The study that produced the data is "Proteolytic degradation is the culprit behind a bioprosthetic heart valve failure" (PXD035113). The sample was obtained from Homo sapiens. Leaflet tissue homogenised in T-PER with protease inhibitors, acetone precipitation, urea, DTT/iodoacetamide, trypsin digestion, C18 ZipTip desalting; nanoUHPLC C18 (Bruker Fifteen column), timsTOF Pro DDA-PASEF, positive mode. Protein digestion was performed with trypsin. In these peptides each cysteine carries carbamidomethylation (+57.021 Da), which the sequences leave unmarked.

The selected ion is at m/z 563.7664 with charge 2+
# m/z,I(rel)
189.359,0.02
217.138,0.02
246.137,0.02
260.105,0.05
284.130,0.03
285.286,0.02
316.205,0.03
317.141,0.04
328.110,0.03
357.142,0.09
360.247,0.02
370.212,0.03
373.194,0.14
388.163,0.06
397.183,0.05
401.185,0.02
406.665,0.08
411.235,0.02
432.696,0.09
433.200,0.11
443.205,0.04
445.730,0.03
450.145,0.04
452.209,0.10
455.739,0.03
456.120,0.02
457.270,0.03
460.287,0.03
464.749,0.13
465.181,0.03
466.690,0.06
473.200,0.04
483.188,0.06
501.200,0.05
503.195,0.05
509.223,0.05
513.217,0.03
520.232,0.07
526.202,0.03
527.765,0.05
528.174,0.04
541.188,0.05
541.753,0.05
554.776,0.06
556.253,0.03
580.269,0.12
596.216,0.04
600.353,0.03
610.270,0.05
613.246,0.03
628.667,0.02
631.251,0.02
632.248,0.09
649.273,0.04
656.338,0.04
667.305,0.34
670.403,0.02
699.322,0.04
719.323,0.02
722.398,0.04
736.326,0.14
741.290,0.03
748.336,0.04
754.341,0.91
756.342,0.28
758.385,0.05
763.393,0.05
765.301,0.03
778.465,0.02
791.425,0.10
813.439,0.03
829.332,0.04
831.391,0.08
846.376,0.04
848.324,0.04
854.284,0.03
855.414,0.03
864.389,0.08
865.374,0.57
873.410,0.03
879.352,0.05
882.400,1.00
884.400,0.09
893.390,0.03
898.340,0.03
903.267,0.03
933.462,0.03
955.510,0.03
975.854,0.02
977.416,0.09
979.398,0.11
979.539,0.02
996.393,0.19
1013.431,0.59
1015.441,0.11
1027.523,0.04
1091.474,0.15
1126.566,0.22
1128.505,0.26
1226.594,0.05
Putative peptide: IMQSSQSMSK [0.99]
Modifications: none
Elemental formula: C44H79N13O17S2
Calculated monoisotopic mass: 1125.5158 Da
Bonds covered: 7 of 9
Protein: Attractin (ATRN, O75882)
Protein's organism: Homo sapiens
Ions assigned: {"882.400": "y8", "754.341": "y7", "1013.431": "y9", "865.374": "y8-NH3", "667.305": "y6", "996.393": "y9-NH3", "373.194": "b3", "736.326": "y7-H2O", "580.269": "y5", "452.209": "y4", "432.696": "y8-H2O^2", "864.389": "y8-H2O", "260.105": "MQ internal", "893.390": "b8", "217.138": "a2"}